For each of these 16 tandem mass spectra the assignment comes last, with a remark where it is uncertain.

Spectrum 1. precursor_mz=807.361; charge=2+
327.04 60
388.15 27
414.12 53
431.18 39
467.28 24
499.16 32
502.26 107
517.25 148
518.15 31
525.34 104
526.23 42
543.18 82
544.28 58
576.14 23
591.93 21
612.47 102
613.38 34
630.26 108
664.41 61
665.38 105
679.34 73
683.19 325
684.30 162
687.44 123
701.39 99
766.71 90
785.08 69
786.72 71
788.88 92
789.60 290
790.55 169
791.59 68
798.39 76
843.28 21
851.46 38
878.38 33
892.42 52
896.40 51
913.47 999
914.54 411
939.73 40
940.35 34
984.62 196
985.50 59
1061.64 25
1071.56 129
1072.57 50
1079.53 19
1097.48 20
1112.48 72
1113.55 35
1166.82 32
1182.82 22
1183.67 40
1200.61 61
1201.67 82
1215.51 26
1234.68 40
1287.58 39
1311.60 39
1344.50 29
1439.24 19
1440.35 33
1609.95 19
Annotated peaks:
y3 +QQR 431.18
y4 +A 502.26
y6 +GQ 687.44
y8 +PE 913.47
y9 +A 984.62
y10 +S 1071.56
y11 +E 1200.61
y12 +S 1287.58
y13 +G 1344.50
b3 +[Delta:H(2)C(2)]-NEG 327.04
b4 +S 414.12
b5 +E 543.18
b6 +S 630.26
b7 +A 701.39
b11 1112.48
b13 +AQ 1311.60
y8-NH3 896.40
b5-H2O 525.34
b7-H2O 683.19
y8 iso1 914.54
y9 iso1 985.50
y10 iso1 1072.57
b11 iso1 1113.55
ID: [Delta:H(2)C(2)]-NEGSESAPEGQAQQR
Assignment confidence: strong
Modifications: an acetaldehyde adduct on the N-terminus
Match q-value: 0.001
Organism: Homo sapiens
Measured neutral mass: 1612.707 Da

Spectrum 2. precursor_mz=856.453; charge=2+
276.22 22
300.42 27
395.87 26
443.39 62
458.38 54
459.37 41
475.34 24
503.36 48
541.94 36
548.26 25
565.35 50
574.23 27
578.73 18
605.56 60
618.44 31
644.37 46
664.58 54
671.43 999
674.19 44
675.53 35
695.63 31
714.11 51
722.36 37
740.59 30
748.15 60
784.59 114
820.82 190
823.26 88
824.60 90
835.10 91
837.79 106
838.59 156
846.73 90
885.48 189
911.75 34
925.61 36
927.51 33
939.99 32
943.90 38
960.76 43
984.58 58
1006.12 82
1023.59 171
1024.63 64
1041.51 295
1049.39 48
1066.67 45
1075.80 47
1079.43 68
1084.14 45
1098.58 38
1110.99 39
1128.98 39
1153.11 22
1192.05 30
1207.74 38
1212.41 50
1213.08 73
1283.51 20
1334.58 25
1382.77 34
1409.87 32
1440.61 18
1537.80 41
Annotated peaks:
y4 503.36
y5 +A 574.23
y6 +P 671.43
y7 +L 784.59
y8 +T 885.48
y8++ 443.39
y9 +V 984.58
y10 +N 1098.58
y13 +VAN 1382.77
b10 1041.51
b14 1409.87
b15 +Q 1537.80
b10-H2O 1023.59
ID: SELVANNVTLPAGE[Methyl]QR
Assignment confidence: strong
Modifications: methylation on E14
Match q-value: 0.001
Organism: Homo sapiens
Measured neutral mass: 1710.891 Da

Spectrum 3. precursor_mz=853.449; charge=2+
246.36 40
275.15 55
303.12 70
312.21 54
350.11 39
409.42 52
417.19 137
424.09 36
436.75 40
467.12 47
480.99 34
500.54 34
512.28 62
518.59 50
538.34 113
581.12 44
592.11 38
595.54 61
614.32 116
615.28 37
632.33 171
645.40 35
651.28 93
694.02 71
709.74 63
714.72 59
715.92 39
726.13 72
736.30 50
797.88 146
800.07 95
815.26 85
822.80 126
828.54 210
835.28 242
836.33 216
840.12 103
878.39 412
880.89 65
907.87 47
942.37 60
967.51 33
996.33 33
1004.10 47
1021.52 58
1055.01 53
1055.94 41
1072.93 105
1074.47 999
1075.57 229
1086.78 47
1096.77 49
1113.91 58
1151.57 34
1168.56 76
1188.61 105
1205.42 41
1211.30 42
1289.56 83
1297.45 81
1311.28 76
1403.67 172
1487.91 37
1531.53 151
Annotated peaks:
y4 538.34
y5 +L 651.28
y8 +GGL 878.39
y10 +PV 1074.47
y11 +N 1188.61
y12 +T 1289.56
y12++ 645.40
y13 +N 1403.67
b2 +[Delta:H(2)C(2)]-YL 303.12
b3 +N 417.19
b5 +TN 632.33
b7 +PV 828.54
b9 +GG 942.37
b11 +LL 1168.56
b12 +E 1297.45
b14 +YA 1531.53
b5-H2O 614.32
b11-NH3 1151.57
a2 275.15
y10 iso1 1075.57
ID: [Delta:H(2)C(2)]-YLNTNPVGGLLEYAR
Assignment confidence: strong
Modifications: an acetaldehyde adduct on the N-terminus
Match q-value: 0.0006
Organism: Homo sapiens
Measured neutral mass: 1704.883 Da

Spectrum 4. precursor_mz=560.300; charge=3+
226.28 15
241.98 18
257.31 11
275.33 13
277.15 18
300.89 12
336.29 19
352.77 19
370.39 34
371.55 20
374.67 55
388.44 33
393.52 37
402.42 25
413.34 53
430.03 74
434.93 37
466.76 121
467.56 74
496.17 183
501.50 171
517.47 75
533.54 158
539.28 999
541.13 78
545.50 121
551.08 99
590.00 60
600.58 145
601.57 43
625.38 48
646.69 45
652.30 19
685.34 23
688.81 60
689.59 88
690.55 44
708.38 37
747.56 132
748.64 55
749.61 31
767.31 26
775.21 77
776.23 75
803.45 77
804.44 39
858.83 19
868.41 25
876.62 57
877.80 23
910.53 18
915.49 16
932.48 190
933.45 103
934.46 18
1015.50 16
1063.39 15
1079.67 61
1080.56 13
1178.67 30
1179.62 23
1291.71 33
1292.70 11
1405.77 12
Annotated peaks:
y2 +KK 275.33
y3 +I 388.44
y4 +L 501.50
y5 +V 600.58
y6 +F 747.56
y7 +E 876.62
y8++ +N 496.17
b3 +[Delta:H(2)C(2)]-RTE 413.34
b6 +M[Oxidation]EN 803.45
b6++ 402.42
b7 +E 932.48
b7++ 466.76
b8 +F 1079.67
b9 +V 1178.67
b9++ 590.00
b10 +L 1291.71
b10++ 646.69
y3-H2O 370.39
y7-H2O++ 430.03
y11-H2O++ 689.59
y5 iso1 601.57
y6 iso1 748.64
b6 iso1 804.44
y7 iso1 877.80
b7 iso1 933.45
b8 iso1 1080.56
b9 iso1 1179.62
b10 iso1 1292.70
ID: [Delta:H(2)C(2)]-RTEM[Oxidation]ENEFVLIKK
Assignment confidence: strong
Modifications: an acetaldehyde adduct on the N-terminus and oxidation on M4
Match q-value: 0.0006
Organism: Homo sapiens
Measured neutral mass: 1677.878 Da

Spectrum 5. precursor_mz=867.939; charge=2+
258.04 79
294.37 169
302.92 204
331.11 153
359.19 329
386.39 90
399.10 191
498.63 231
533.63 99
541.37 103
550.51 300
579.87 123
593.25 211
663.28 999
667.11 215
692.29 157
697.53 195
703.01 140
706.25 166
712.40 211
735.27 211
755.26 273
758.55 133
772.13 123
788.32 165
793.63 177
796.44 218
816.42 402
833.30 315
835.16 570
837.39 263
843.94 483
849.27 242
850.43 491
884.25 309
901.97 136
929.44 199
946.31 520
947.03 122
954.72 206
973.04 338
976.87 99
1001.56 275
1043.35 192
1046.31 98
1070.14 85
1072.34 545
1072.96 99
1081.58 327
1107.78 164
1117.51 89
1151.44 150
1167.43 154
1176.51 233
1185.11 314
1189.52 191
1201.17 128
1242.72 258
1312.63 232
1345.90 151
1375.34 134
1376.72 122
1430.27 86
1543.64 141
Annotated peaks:
y5 663.28
y7 +AV 833.30
y8 +L 946.31
y11 +DGA 1189.52
b2 +[Delta:H(2)C(2)]-EF 302.92
b9 973.04
b10 +V 1072.34
y8-NH3 929.44
b3-H2O 399.10
b7-NH3 772.13
b8-H2O 884.25
b11-H2O 1167.43
ID: [Delta:H(2)C(2)]-EFNEDGALAVLQQFK
Assignment confidence: moderate
Measured neutral mass: 1733.863 Da

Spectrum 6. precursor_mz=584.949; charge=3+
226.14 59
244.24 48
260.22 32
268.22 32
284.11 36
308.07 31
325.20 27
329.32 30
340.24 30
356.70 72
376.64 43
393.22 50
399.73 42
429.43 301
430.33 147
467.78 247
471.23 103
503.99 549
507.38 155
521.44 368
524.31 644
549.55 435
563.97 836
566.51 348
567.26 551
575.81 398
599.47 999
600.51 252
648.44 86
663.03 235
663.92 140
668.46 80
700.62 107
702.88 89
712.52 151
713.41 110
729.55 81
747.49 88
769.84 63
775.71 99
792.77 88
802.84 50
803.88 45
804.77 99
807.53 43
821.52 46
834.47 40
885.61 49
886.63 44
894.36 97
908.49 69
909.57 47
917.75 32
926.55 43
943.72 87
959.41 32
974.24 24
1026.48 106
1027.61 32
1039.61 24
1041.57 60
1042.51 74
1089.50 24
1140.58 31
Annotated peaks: nothing assigned
ID: no peptide assigned
Measured neutral mass: 1751.825 Da

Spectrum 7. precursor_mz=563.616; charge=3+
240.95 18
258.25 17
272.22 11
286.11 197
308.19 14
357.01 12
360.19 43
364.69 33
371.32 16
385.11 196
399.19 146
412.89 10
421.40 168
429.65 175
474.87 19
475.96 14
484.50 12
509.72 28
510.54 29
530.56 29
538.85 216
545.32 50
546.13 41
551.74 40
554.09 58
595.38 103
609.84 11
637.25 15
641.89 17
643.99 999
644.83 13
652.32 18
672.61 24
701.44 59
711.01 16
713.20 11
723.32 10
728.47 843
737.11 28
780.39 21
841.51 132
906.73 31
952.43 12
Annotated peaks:
y8++ 510.54
y9++ +G 538.85
y11++ +PL 643.99
y11+++ 429.65
y12++ +D 701.44
y13++ +A 737.11
y14++ +S 780.39
b4-H2O or y3-NH3 385.11
y10++ or b6-H2O 595.38
ID: ESADPLGAW[Trp->Kynurenin]LQDARR
Assignment confidence: moderate
Measured neutral mass: 1687.826 Da

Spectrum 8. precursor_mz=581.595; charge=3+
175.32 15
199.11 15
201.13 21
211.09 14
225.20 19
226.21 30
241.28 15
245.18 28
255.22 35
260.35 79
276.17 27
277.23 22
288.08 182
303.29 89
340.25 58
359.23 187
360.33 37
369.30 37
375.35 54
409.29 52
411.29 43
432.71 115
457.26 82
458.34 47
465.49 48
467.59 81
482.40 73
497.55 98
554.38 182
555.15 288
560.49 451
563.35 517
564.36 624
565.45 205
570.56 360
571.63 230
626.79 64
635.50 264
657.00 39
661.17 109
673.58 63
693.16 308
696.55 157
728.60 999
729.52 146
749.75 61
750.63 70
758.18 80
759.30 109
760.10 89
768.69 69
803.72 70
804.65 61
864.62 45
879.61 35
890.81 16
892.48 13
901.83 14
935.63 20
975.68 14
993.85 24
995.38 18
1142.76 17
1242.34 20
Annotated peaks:
y2 +KR 303.29
y7 864.62
y7++ 432.71
y10++ +EFE 635.50
y11++ +D 693.16
y12++ +A 728.60
b2 +[Delta:H(2)C(2)]-FN 288.08
b3 +A 359.23
b4-NH3 457.26
y8++ or b8++ 497.55
b3 iso1 360.33
ID: [Delta:H(2)C(2)]-FNADEFEDM[Oxidation]VAEKR
Assignment confidence: strong
Modifications: an acetaldehyde adduct on the N-terminus and oxidation on M9
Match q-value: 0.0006
Organism: Homo sapiens
Measured neutral mass: 1741.763 Da

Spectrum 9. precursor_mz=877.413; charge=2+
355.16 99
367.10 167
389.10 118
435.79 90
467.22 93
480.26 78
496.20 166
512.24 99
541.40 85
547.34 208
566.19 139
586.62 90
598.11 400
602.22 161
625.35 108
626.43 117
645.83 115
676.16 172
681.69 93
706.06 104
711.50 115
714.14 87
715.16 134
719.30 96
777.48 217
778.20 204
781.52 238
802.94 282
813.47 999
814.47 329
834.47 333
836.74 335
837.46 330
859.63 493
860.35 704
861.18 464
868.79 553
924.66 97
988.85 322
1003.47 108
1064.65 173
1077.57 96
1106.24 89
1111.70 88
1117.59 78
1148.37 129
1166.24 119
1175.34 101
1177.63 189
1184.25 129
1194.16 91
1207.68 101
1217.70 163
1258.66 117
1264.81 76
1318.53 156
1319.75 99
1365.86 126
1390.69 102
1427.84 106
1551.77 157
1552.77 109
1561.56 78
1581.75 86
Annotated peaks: nothing assigned
ID: unidentified
Measured neutral mass: 1752.811 Da

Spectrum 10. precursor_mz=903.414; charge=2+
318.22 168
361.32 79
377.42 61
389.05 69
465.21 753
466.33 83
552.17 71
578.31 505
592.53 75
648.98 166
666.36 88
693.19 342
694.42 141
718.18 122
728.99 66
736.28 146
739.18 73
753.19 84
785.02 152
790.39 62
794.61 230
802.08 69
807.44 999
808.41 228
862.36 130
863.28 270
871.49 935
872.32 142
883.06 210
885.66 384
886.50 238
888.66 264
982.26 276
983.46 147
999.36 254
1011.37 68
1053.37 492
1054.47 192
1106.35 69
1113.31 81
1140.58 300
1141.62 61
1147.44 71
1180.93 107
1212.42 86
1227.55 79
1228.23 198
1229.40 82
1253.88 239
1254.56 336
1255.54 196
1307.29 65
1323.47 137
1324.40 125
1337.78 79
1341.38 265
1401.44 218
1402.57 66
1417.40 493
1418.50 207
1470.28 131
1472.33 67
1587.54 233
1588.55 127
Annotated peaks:
y8 1053.37
y9 +S 1140.58
y10 +N 1254.56
y11 +M[Dioxidation] 1417.40
y13 +GI 1587.54
y13++ 794.61
b4 389.05
b5 +M[Dioxidation] 552.17
b6 +N 666.36
b7 +S 753.19
b6-NH3 648.98
b8-NH3 883.06
y8 iso1 1054.47
y9 iso1 1141.62
y10 iso1 1255.54
y11 iso1 1418.50
y13 iso1 1588.55
ID: AM[Oxidation]GIM[Dioxidation]NSFLNDIFER
Assignment confidence: weak
Measured neutral mass: 1804.813 Da

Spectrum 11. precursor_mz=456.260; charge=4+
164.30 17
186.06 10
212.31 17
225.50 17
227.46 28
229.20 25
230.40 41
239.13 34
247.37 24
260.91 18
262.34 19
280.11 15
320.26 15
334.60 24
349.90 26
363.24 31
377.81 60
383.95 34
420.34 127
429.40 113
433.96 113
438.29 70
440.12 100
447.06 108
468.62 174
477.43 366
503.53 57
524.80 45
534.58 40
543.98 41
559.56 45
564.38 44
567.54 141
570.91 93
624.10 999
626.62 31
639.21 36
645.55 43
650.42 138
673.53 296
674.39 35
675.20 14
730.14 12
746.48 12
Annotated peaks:
y3 +STR 363.24
y4 +G 420.34
y5 +G 477.43
y5++ 239.13
b2 +LD 229.20
b10++ 567.54
b11++ +L 624.10
b12++ +V 673.53
b8++ or b13+++ 468.62
ID: LDKAQIHD[Methyl]VVLVGGSTR
Assignment confidence: very weak
Other contenders: LD[Methyl]KAQIHDVVLVGGSTR - very weak
These differ only in where the modification sits.
Measured neutral mass: 1821.011 Da

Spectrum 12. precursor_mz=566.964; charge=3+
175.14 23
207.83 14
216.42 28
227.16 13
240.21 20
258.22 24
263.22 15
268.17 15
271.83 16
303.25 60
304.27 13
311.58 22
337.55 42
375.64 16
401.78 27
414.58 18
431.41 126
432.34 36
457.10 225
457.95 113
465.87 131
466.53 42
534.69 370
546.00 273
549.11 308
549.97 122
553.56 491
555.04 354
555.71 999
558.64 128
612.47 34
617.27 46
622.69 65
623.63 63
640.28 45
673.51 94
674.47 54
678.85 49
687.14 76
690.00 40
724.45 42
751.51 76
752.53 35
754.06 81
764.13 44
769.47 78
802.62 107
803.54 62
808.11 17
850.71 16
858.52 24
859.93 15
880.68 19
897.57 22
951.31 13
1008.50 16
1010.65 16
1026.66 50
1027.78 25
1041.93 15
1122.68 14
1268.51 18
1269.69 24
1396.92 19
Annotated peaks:
y1 +R 175.14
y2 +Q 303.25
y3 +K 431.41
y3++ 216.42
y5 +LE 673.51
y5++ 337.55
y6 +E 802.62
y6++ 401.78
y7++ +Q 465.87
y10++ +LAE 622.69
y11++ +E 687.14
b6 769.47
b7 +Q 897.57
b8 +E 1026.66
y7-H2O++ 457.10
b6-H2O 751.51
b11-H2O++ 690.00
b12-H2O++ 754.06
a5 612.47
y3 iso1 432.34
y5 iso1 674.47
b6-H2O iso1 752.53
y6 iso1 803.54
b8 iso1 1027.78
ID: [Acetyl]-QRELAEQELEKQR
Assignment confidence: weak
Measured neutral mass: 1697.870 Da

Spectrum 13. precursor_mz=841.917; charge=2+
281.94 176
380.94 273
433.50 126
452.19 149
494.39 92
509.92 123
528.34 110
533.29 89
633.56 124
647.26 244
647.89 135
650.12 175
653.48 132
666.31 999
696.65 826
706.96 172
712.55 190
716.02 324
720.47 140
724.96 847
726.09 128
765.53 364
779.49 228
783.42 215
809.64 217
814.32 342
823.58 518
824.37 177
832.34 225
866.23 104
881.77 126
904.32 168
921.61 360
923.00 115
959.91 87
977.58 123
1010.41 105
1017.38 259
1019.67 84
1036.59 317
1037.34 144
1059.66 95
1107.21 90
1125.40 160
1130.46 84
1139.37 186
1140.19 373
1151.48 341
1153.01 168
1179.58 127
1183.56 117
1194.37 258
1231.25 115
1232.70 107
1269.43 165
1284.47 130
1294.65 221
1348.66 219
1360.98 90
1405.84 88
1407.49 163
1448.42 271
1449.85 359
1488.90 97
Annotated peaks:
y4 452.19
y6 +TL 666.31
y7 +I 779.49
y9 +AA 921.61
y10 +D 1036.59
y11 +D 1151.48
y12 +E[Methyl] 1294.65
y12++ 647.89
y13++ +P 696.65
y14++ +G 724.96
b6 647.26
b9 +DAA 904.32
b10 +I 1017.38
b14 1449.85
y14-H2O++ 716.02
b13-H2O 1284.47
ID: YAGPE[Methyl]DDAAITLAFSK
Assignment confidence: strong
Modifications: methylation on E5
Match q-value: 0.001
Organism: Homo sapiens
Measured neutral mass: 1681.819 Da

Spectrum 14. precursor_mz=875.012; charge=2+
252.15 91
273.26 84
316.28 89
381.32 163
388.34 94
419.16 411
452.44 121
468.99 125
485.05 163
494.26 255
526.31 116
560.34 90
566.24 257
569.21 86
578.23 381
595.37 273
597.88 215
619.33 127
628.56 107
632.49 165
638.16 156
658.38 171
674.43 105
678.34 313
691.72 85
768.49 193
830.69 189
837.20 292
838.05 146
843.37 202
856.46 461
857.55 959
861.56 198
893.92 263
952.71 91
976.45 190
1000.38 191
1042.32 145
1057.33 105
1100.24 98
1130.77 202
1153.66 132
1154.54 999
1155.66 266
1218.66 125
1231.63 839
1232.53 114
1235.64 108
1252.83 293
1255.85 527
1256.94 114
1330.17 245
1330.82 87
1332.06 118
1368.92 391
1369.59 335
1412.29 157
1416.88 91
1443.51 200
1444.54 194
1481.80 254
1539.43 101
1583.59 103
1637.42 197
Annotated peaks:
y11 1154.54
y12 +T 1255.85
y12++ 628.56
y13 +L 1368.92
y14 +L 1481.80
b3 +[Delta:H(2)C(2)]-QLL 381.32
b4 +L 494.26
b5 +T 595.37
b9 976.45
b13 1416.88
b5-NH3 or y11++ 578.23
y6 or b6-H2O 674.43
y11 iso1 1155.66
y12 iso1 1256.94
ID: [Delta:H(2)C(2)]-QLLLTPNAVVIVEDAK
Assignment confidence: strong
Modifications: an acetaldehyde adduct on the N-terminus
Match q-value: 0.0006
Organism: Homo sapiens
Measured neutral mass: 1748.009 Da

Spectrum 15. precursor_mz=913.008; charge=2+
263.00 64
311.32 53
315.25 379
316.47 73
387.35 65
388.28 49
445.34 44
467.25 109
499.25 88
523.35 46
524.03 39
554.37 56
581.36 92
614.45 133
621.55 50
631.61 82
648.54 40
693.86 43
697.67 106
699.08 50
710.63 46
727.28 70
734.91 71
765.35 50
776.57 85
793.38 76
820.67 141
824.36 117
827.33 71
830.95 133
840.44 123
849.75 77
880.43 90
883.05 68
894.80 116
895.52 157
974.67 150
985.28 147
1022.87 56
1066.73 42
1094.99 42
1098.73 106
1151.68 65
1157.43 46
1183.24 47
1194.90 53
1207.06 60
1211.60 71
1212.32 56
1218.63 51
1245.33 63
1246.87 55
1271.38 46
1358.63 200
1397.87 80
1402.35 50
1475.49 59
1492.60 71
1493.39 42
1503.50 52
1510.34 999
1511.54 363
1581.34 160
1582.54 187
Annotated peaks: nothing assigned
ID: unidentified
Measured neutral mass: 1824.001 Da

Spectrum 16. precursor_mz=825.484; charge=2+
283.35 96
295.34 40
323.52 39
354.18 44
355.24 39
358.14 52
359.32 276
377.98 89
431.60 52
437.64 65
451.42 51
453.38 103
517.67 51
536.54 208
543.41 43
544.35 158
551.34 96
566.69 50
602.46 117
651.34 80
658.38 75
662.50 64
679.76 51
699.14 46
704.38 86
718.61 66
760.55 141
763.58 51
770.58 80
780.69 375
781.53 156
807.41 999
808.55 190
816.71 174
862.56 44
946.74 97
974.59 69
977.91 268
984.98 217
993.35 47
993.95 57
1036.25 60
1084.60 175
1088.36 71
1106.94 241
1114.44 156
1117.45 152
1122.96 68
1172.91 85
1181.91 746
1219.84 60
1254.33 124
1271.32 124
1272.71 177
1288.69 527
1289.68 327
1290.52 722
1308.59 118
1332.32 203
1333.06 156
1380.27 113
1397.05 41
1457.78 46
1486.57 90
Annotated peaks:
y4 431.60
y5 +L 544.35
y7 +II 770.58
y10 +NTV 1084.60
y11 +P 1181.91
y13 +TN 1397.05
y13++ 699.14
b10 1106.94
b11 +L 1219.84
b12 +I 1333.06
b4-H2O 451.42
b6-H2O 662.50
b7-H2O 763.58
b8-H2O 862.56
p-H2O++ 816.71
ID: [Delta:H(2)C(2)]-NLTNPNTVIILIGNK
Assignment confidence: strong
Modifications: an acetaldehyde adduct on the N-terminus
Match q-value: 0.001
Organism: Homo sapiens
Measured neutral mass: 1648.953 Da

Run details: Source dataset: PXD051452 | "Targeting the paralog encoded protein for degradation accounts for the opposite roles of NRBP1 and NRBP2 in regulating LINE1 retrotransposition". The sample was taken from Homo sapiens. The digesting enzyme was trypsin. Fragment m/z values are accurate only to about 0.5.